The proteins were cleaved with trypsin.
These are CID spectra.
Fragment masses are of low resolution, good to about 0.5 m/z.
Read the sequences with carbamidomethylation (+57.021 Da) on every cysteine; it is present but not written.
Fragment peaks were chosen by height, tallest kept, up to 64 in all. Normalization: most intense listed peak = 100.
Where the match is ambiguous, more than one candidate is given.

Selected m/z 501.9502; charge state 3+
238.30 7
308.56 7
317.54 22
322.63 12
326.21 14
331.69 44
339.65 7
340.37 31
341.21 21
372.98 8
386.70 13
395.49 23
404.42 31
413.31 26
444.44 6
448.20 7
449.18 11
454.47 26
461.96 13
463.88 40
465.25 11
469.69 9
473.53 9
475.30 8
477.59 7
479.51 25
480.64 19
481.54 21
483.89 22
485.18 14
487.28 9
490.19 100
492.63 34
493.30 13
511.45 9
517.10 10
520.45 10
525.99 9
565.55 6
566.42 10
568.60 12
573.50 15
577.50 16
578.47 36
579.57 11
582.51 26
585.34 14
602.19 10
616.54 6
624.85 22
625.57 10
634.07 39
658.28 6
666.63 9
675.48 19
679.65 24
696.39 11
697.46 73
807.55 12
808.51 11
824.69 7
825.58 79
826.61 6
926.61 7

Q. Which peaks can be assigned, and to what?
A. 454.47 y4+ | 582.51 y5+ | 697.46 y6+ | 825.58 y7+ | 413.31 y7++ | 926.61 y8+ | 463.88 y8++ | 520.45 y9++ | 577.50 y10++ | 634.07 y11++ | 238.30 b2+ | 578.47 b5+ | 679.65 b6+ | 340.37 b6++ | 404.42 b7++ | 461.96 b8++ | 525.99 b9++ | 675.48 b12++ | 395.49 b7-H2O++ | 517.10 b9-H2O++ | 573.50 b10-H2O++ | 666.63 b12-H2O++ | 807.55 b7+ or y7-H2O+ | 579.57 b5+ iso1 | 826.61 y7+ iso1

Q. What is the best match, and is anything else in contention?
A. TK(+8.01)LNLTQDQLGEK(+8.01) (prob. 0.99)